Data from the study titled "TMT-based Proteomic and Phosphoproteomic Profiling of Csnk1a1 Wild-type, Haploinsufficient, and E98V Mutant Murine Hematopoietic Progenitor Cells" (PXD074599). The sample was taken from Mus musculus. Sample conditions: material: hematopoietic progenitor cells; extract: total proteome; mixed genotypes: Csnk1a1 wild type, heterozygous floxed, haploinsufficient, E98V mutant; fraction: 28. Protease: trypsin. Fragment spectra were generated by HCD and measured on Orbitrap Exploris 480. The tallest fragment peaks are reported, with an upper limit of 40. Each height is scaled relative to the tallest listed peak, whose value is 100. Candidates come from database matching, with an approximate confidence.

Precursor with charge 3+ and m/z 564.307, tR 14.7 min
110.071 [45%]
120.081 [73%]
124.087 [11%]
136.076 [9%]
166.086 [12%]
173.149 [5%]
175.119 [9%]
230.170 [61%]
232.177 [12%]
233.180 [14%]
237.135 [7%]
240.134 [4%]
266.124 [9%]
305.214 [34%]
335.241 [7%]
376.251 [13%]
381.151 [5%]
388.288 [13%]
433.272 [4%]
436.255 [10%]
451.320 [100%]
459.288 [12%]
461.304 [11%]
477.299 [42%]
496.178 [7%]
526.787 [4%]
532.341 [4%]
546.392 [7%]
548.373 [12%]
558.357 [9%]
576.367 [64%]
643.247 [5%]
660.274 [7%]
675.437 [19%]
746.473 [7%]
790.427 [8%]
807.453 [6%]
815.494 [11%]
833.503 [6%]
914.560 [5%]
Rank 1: [TMTpro]-ATVVASVVHQDNF (high, 99%)
Modified residues: a TMTpro tag on the N-terminus
Elemental formula: C69[13C]7H120N18[15N]2O23
Bond coverage: 8 of 12
Protein match: Neutrophil cytosol factor 2 (Ncf2, O70145)
Location: 202-214
Neutral mass: 1689.899 Da
Order not fixed by the main ion series: H9-N12
Annotated peaks: 166.086 (y1) | 660.274 (y5) | 376.251 (b1) | 477.299 (b2) | 576.367 (b3) | 675.437 (b4) | 746.473 (b5) | 833.503 (b6) | 643.247 (y5-NH3) | 459.288 (b2-H2O) | 558.357 (b3-H2O) | 815.494 (b6-H2O) | 914.560 (b7-H2O) | 548.373 (a3) | 237.135 (int. VH) | 266.124 (int. HQ) | 381.151 (int. HQD) | 110.071 (immonium H) | 120.081 (immonium F) | 305.214 (whole tag)